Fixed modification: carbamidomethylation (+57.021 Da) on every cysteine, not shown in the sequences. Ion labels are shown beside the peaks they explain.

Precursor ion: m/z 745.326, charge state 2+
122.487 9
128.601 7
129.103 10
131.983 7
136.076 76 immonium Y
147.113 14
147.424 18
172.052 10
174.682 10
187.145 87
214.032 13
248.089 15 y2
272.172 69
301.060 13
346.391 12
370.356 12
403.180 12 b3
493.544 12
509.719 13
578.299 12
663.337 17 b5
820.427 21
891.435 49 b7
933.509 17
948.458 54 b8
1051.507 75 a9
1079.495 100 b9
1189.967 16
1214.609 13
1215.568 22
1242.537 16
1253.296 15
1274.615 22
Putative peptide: RMDFLLDGMYND
How sure: confident, 99%
Modifications: none | Matched intensity: 46% | Observed mass: 1488.637 Da

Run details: Species listed for the study: Spodoptera frugiperda and Trichoplusia ni. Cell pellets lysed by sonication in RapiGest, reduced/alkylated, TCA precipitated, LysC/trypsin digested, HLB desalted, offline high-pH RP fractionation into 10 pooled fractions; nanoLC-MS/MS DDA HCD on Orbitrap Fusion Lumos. Sample conditions: strain: High Five; material: cells; extract: tryptic peptides, high pH reversed-phase prefractionated; method: MaxQuant Andromeda peak list, HCD FTMS. Enzyme used for proteolysis: trypsin. Note that fragments of known charge are reported as if singly charged.